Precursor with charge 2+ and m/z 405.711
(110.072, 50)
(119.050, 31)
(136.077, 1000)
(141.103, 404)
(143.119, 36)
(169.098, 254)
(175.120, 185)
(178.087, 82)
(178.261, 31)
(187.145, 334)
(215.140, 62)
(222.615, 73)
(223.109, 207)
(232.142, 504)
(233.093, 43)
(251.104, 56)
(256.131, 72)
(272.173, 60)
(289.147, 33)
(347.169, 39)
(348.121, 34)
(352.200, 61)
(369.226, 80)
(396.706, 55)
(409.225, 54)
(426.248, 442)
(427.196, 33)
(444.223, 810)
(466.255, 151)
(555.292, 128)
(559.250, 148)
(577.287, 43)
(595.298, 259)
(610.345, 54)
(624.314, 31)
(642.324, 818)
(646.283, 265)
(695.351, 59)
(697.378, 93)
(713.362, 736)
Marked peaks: 141.103 -> a(2); 169.098 -> b(2); 175.120 -> y(1); 256.131 -> b(3); 272.173 -> y(2); 352.200 -> y(3)-17; 369.226 -> y(3); 396.706 -> precursor-18(2+); 409.225 -> y(4)-17; 426.248 -> y(4); 555.292 -> y(5); 624.314 -> y(6)-18; 642.324 -> y(6); 695.351 -> y(7)-18; 713.362 -> y(7)
Shortlist:
1. PASEGPPR	very high, 99%
Formula: C34H55N11O12; Calculated monoisotopic mass: 809.4032 Da; Explained intensity: 43%; Cleavages seen: 7 of 7; Protein match: Uncharacterized protein (RHE_PD00264, Q8KLE9); Residues: 53-60; Protein's organism: Rhizobium etli; Observed mass: 809.407 Da; Order not shown by the fragments: none

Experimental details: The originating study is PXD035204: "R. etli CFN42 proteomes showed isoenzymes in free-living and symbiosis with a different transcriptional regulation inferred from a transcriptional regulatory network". This sample is of Rhizobium etli CFN 42 origin. The sample: strain: CFN42; material: bacteroids from root nodules; setting: symbiosis with Phaseolus vulgaris; time: 18 days post-inoculation. The proteins were cleaved with trypsin. The instrument in this experiment was LTQ; ions were fragmented by HCD.